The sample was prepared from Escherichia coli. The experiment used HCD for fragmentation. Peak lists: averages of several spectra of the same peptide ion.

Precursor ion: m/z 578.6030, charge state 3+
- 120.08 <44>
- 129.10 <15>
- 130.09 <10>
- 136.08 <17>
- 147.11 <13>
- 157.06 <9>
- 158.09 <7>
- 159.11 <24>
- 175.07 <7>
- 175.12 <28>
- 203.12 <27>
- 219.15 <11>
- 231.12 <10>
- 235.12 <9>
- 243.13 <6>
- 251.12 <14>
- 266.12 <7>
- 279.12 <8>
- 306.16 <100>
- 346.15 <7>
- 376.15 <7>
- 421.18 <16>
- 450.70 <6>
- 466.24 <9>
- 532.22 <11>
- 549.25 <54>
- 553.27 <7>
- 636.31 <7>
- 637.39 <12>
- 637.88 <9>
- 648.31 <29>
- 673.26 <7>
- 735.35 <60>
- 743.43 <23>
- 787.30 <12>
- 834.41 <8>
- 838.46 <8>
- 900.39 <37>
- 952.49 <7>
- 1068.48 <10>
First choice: INTHSTMDVSVQDMR
ID confidence: 0.99
PTMs: none
Calculated monoisotopic mass: 1732.7873 Da
Intensity explained: 57%
Bond coverage: 9 of 14
Protein's organism: Escherichia coli
Order not fixed by the main ion series: I1-H4, T6-D8
Assignments:
- 158.09: y1-NH3
- 175.12: y1
- 266.12: y4-H2O^2
- 306.16: y2
- 346.15: int MDV
- 421.18: y3
- 450.70: b8^2
- 466.24: b4
- 532.22: y4-NH3
- 549.25: y4
- 553.27: b5
- 636.31: b6-H2O
- 648.31: y5
- 735.35: y6
- 834.41: y7
- 900.39: b8
- 1068.48: b10-H2O